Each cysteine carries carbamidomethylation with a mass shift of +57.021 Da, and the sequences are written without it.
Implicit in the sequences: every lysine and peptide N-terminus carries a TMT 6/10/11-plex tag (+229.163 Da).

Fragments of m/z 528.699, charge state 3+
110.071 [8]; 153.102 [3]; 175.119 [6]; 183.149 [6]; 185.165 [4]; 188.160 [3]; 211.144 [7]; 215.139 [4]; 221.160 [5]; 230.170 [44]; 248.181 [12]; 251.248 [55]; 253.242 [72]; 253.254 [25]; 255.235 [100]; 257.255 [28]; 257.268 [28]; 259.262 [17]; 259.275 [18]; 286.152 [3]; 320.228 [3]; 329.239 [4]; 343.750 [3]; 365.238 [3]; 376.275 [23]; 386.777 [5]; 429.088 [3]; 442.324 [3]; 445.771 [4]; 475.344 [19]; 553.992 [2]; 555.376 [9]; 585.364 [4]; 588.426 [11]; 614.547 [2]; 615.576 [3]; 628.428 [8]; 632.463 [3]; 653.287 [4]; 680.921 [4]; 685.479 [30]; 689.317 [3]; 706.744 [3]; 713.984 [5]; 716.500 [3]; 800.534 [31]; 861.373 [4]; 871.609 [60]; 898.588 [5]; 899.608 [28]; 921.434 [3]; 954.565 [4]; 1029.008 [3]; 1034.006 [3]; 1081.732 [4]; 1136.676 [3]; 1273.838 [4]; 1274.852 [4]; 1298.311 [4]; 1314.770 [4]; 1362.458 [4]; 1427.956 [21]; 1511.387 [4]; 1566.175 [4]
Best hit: VKGGVPLVK
ID confidence: high, 99%
Competing matches: -
PTMs: only the fixed ones; Formula: C66[13C]12H137N14[15N]3O16; Matched intensity: 34%; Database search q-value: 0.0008; Protein's organism: Cyprinodon variegatus; Order not fixed by the main ion series: none
Marked peaks: y1+ 376.275; y2+ 475.344; y3+ 588.426; y4+ 685.479; y7+ 898.588; y8++ 628.428; b1+ 329.239; b2++ 343.750; b4+ 800.534; b5+ 899.608; b7++ 555.376; a5+ 871.609; intact tag 230.170

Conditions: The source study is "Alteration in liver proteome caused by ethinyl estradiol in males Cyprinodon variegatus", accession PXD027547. The sample comes from Cyprinodon variegatus. The study asks how the synthetic estrogen ethinyl estradiol changes the liver proteome of adult male sheepshead minnow. Fish were exposed to 100 ng/L ethinyl estradiol or a DMSO solvent control for 7 days. Five pools per treatment, each of three fish, were labelled in one TMT10-plex set and split into 8 fractions. Experimental condition: run type: fraction series; material: liver; sex: male; TMT mix: 5 ethinyl estradiol 100 ng/L pools and 5 solvent control (DMSO) pools; time: 7 days exposure. Digestion: trypsin. Run on LTQ Orbitrap Elite.